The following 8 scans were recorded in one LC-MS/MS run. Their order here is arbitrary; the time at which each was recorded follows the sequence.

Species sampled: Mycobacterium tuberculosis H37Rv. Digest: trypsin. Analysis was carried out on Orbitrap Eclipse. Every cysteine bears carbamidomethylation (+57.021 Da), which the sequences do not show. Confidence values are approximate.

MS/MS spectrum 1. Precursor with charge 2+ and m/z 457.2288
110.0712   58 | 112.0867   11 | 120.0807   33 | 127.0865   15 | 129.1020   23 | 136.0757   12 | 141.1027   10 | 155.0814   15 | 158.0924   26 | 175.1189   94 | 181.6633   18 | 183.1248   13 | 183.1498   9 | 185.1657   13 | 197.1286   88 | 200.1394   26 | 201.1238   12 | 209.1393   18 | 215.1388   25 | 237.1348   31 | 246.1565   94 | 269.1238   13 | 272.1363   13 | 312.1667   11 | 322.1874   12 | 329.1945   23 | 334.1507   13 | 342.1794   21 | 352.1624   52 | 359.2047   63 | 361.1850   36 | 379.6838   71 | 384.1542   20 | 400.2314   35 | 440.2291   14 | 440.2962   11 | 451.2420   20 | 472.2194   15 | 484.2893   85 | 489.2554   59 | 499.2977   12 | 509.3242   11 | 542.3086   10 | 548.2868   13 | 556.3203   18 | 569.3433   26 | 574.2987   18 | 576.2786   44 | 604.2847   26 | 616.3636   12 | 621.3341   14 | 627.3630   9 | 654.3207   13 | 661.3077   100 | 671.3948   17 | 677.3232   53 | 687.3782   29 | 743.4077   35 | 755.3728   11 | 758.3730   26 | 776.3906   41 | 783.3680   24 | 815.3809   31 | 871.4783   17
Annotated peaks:
110.0712 imm H
112.0867 imm R-NH3
158.0924 y1-NH3
175.1189 y1
209.1393 a2
237.1348 b2
246.1565 y2
361.1850 y3
472.2194 y4-NH3
576.2786 y5
677.3232 y6
758.3730 y7-H2O
776.3906 y7
Top hit: HVTSQDAR, probability 0.99
Recorded at 45.4 min

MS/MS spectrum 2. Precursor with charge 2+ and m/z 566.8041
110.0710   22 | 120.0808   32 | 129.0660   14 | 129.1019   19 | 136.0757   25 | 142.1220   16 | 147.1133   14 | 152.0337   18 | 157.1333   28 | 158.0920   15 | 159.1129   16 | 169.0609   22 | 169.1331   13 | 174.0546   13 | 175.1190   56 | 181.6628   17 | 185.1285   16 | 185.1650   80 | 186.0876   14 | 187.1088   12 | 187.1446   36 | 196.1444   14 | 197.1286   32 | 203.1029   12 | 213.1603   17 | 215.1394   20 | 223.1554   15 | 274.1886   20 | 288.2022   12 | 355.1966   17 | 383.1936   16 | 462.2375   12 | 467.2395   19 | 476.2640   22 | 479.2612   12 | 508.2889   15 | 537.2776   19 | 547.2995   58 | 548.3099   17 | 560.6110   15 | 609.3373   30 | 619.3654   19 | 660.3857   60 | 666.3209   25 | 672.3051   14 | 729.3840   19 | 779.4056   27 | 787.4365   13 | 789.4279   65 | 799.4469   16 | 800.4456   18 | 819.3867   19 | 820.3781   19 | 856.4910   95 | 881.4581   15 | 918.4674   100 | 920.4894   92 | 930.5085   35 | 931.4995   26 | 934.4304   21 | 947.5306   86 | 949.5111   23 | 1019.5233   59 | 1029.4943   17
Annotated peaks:
158.0920 y1-NH3
175.1190 y1
187.1446 a2
197.1286 b2-H2O
215.1394 b2
274.1886 y2
476.2640 y3
547.2995 y4
660.3857 y5
789.4279 y6
918.4674 y7
1019.5233 y8
Top hit: LTEELAW[+15.9949]VR, probability 0.90
Recorded at 83.0 min

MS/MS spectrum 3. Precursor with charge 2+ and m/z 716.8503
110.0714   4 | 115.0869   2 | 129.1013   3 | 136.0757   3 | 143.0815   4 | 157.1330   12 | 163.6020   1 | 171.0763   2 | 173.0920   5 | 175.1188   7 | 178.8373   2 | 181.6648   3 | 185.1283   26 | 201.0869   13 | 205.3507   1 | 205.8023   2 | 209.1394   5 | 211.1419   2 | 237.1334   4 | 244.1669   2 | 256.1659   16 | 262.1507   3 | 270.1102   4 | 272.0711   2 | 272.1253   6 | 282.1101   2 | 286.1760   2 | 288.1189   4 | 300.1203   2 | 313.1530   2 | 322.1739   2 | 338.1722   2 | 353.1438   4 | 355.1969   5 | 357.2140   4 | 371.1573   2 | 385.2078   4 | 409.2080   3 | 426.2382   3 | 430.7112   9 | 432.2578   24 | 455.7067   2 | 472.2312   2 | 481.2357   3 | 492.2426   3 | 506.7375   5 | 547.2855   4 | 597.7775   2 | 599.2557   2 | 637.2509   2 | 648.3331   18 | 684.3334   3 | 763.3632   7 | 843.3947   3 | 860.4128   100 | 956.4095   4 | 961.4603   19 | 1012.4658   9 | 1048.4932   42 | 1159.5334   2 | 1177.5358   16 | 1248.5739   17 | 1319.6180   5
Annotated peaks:
115.0869 int AA-CO
143.0815 int AA
157.1330 a2
173.0920 int AE-CO
175.1188 y1
185.1283 b2
201.0869 int AE
256.1659 b3
262.1507 y2
270.1102 int AES-H2O
272.1253 int AAE
288.1189 int AES
357.2140 a4
385.2078 b4
430.7112 y8(2+)
432.2578 y4
481.2357 y9(2+)
547.2855 y5
648.3331 y6
763.3632 y7
843.3947 y8-NH3
860.4128 y8
961.4603 y9
1048.4932 y10
1159.5334 y11-H2O
1177.5358 y11
1248.5739 y12
1319.6180 y13
Top hit: LAAESTPDTN[+0.9840]GISR, probability 0.99
Recorded at 45.3 min

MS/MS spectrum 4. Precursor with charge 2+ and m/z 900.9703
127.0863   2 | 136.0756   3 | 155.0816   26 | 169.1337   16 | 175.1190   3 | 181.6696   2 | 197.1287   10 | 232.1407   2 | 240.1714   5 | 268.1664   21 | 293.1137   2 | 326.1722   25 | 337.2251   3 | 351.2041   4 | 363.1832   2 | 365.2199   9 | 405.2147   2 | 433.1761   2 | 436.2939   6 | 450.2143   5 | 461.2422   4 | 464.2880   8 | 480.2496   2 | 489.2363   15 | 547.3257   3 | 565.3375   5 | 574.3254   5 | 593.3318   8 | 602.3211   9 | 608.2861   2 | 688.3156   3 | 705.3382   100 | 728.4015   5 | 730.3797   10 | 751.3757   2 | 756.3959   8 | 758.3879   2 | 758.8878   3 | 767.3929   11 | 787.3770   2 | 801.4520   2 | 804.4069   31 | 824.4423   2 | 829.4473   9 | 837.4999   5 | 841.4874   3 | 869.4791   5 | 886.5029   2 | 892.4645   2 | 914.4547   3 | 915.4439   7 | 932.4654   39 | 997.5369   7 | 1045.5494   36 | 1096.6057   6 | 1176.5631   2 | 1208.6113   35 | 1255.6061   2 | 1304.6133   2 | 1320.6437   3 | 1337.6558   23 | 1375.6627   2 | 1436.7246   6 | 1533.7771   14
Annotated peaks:
127.0863 a2
136.0756 imm Y
155.0816 b2
169.1337 int PV-CO
175.1190 y1
197.1287 int PV
232.1407 y2
240.1714 a3
268.1664 b3
293.1137 int EY
326.1722 int PVE
337.2251 a4
363.1832 y3
365.2199 b4
405.2147 int YLQ
436.2939 a5
450.2143 y4
464.2880 b5
489.2363 int PVEY
565.3375 a6
593.3318 b6
602.3211 int PVEYL
608.2861 y6
688.3156 y7-NH3
705.3382 y7
728.4015 a7
730.3797 int PVEYLQ
756.3959 b7
758.3879 y14-H2O(2+)
758.8878 y14-H2O(2+) M+1
767.3929 y14(2+)
787.3770 y8-NH3
804.4069 y8
841.4874 a8
869.4791 b8
892.4645 parent-NH3(2+)
914.4547 y9-H2O
915.4439 y9-NH3
932.4654 y9
997.5369 b9
1045.5494 y10
1096.6057 b10
1208.6113 y11
1337.6558 y12
1436.7246 y13
1533.7771 y14
Top hit: PGLPVEYLQVPSASMGR, probability 0.99
Recorded at 98.0 min

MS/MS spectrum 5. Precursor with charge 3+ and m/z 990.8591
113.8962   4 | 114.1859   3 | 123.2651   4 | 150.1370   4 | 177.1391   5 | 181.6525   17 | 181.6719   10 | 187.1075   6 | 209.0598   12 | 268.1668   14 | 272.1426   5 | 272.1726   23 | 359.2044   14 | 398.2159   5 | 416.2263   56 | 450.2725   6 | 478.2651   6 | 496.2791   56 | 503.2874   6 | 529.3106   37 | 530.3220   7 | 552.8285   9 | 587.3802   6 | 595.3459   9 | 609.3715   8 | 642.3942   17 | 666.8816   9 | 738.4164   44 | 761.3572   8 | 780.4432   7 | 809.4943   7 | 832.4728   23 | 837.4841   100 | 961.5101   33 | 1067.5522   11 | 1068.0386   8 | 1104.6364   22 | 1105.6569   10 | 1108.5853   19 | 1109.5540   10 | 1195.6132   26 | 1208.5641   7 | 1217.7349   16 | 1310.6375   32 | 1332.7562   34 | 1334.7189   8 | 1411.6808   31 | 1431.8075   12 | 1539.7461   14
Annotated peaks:
268.1668 int PGL
272.1726 y2
359.2044 y3
398.2159 y4-H2O
416.2263 y4
496.2791 int PGLLD
529.3106 y5
552.8285 b10(2+)
595.3459 int PGLLDV
609.3715 b5
642.3942 y6
666.8816 b12(2+)
738.4164 b6
780.4432 b14(2+)
809.4943 a7
832.4728 y7
837.4841 b7
961.5101 y8
1067.5522 y19(2+)
1104.6364 b10
1108.5853 y9
1195.6132 y10
1217.7349 b11
1310.6375 y11
1332.7562 b12
1411.6808 y12
1431.8075 b13
1539.7461 y13
Top hit: LREPLEVPGLLDVQTDSFEW[+3.9949]LIGSPR, probability 0.90
Recorded at 117.9 min

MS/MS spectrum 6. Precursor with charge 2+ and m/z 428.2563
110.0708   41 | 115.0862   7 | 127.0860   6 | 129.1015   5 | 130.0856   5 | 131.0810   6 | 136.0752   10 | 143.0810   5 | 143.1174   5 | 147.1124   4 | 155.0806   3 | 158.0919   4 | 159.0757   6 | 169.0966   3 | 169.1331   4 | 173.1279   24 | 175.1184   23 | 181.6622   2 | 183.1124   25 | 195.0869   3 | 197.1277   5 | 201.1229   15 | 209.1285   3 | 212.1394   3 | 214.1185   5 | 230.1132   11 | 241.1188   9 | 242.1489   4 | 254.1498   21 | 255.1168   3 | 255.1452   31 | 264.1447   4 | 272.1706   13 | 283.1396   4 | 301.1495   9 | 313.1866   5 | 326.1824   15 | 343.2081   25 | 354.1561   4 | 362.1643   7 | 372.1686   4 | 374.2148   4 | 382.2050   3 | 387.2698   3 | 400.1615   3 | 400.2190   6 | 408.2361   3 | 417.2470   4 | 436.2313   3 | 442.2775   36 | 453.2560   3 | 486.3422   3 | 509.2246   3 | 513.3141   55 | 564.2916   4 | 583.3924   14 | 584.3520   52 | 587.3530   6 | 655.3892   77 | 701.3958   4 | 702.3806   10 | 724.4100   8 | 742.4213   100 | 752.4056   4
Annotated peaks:
115.0862 int AA-CO
131.0810 int SA-CO
143.0810 int AA
158.0919 y1-NH3
159.0757 int SA
169.0966 int AP
173.1279 a2
175.1184 y1
183.1124 b2-H2O
201.1229 b2
214.1185 int AAA
230.1132 int SAA
242.1489 int AAV
254.1498 b3-H2O
255.1452 y2-NH3
272.1706 y2
301.1495 int SAAA
313.1866 int AAAV
326.1824 y3-NH3
343.2081 y3
442.2775 y4
513.3141 y5
584.3520 y6
655.3892 y7
724.4100 y8-H2O
742.4213 y8
Top hit: ISAAAVAPR, probability 0.99
Recorded at 41.1 min

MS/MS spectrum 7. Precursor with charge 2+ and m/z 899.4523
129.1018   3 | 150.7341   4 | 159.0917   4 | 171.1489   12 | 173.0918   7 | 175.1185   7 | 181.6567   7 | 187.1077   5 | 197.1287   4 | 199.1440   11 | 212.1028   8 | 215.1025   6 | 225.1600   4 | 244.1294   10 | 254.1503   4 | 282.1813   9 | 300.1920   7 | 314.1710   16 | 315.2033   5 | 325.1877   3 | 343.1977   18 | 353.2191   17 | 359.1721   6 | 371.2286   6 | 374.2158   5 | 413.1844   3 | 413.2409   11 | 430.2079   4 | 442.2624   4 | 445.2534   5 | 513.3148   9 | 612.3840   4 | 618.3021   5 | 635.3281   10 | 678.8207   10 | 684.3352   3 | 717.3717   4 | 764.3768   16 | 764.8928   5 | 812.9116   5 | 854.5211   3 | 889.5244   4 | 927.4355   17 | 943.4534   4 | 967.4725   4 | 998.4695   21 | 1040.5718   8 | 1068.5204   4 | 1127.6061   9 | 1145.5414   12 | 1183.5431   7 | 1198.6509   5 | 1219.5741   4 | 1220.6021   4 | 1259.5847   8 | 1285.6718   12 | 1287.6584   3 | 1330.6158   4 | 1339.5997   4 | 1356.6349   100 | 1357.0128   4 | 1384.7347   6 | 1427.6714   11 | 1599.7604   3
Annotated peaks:
159.0917 imm W
171.1489 a2
173.0918 int TA
175.1185 y1
199.1440 b2
212.1028 int PN
244.1294 int TAA
282.1813 b3-H2O
300.1920 b3
343.1977 int VTAA
353.2191 b4-H2O
359.1721 int PNF
371.2286 b4
374.2158 y3
430.2079 int APNF
442.2624 b5
445.2534 y4
618.3021 y5-NH3
635.3281 y5
678.8207 y11(2+)
764.3768 y6
927.4355 y7
998.4695 y8
1145.5414 y9
1259.5847 y10
1339.5997 y11-NH3
1356.6349 y11
1427.6714 y12
1599.7604 y14
Top hit: VVTAAPNFAYEW[+3.9949]AAQR, probability 0.90
Recorded at 89.3 min

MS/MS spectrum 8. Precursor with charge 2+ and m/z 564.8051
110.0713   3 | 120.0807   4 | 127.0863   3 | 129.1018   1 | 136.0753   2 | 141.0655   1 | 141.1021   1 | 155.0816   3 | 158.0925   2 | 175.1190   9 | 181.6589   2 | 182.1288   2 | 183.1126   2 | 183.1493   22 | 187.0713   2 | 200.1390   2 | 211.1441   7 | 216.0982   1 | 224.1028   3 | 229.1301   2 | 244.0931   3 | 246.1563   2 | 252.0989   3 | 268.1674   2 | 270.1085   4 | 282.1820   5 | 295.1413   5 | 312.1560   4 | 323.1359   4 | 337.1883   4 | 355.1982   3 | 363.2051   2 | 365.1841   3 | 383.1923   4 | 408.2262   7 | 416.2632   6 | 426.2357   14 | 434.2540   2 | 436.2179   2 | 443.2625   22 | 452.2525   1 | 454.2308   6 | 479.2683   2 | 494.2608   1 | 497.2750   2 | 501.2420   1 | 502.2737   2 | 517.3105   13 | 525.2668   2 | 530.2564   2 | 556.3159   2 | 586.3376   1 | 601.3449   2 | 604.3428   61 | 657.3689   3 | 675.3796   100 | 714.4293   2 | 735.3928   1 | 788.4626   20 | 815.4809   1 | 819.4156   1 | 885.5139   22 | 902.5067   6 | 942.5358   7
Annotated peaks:
127.0863 int GP-CO
155.0816 int GP
158.0925 y1-NH3
175.1190 y1
183.1493 int PI-CO
187.0713 b2
211.1441 int PI
216.0982 a3
229.1301 y2-NH3
244.0931 b3
246.1563 y2
268.1674 int GPI
270.1085 int N[+0.9840]GP
282.1820 int PIA
323.1359 b4-H2O
383.1923 int N[+0.9840]GPI
416.2632 y4
426.2357 a5
434.2540 y9-H2O(2+)
436.2179 b5-H2O
443.2625 y9(2+)
454.2308 b5
497.2750 a6
517.3105 y5
525.2668 b6
586.3376 y6-H2O
604.3428 y6
657.3689 y7-H2O
675.3796 y7
788.4626 y8
885.5139 y9
942.5358 y10
Top hit: AN[+0.9840]GPIASTGLAR, probability 0.98
Recorded at 52.5 min